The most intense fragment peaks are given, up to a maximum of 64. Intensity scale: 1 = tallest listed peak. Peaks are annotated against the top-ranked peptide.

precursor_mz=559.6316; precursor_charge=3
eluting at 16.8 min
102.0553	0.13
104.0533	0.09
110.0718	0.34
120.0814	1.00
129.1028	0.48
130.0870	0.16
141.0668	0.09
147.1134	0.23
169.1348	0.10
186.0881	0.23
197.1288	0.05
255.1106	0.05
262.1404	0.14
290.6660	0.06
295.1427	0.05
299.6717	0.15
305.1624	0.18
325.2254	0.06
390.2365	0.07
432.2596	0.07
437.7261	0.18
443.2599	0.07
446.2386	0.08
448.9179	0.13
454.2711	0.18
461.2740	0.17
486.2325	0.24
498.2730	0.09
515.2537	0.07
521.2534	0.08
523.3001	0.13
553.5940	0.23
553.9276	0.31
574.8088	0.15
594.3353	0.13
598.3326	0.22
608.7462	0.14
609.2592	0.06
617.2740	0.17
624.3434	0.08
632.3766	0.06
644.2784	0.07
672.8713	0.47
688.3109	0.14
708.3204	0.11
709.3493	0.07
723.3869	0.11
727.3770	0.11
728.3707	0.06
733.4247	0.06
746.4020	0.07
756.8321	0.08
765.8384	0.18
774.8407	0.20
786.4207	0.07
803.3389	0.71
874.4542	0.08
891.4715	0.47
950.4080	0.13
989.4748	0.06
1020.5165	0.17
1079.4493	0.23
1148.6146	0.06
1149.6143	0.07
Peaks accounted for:
| m/z | ion |
|---|---|
| 147.1134 | y1 |
| 523.3001 | y4 |
| 594.3353 | y5 |
| 723.3869 | y6 |
| 891.4715 | y8 |
| 446.2386 | y8(2+) |
| 1020.5165 | y9 |
| 1148.6146 | y10 |
| 574.8088 | y10(2+) |
| 624.3434 | y11(2+) |
| 672.8713 | y12(2+) |
| 746.4020 | y13(2+) |
| 186.0881 | b3 |
| 786.4207 | b8 |
| 129.1028 | y1-H2O |
| 130.0870 | y1-NH3 |
| 874.4542 | y8-NH3 |
| 437.7261 | y8-NH3(2+) |
| 325.2254 | int. PVK |
| 454.2711 | int. PVKE |
| 102.0553 | immonium E |
| 120.0814 | immonium F |
| 1149.6143 | y10 iso1 |
Rank 1: GGAFPVKEPAEAYGRK (confident)
Mods: none
Molecular formula: C76H117N21O22
Backbone bonds with an ion: 10 of 15
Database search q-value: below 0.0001
Protein: Phage repressor protein (C3Y92_11350, A0A4P6HKM5)
Location: 86-101
Neutral mass: 1675.873 Da
Another precursor seems to contribute: DRVDMADFEHAKDK/3 at m/z 559.60, with y2 262.1404, y3 390.2365, y4 461.2740, b4 486.2325, y5 598.3326, b5 617.2740, b6 688.3109, y6 727.3770, b7 803.3389, b8 950.4080, y8 989.4748, b9 1079.4493

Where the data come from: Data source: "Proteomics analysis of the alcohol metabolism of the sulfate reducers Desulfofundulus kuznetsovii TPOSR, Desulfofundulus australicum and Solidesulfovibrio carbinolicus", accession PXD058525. Experimental condition: material: cells; genotype: wild type; treatment: electron donor: methanol; dose: 20 mM; medium: sulfate basal medium with cobalt and vitamin B12; time: mid-exponential phase. Protease: trypsin. Instrument and fragmentation method: Orbitrap Exploris 480, HCD.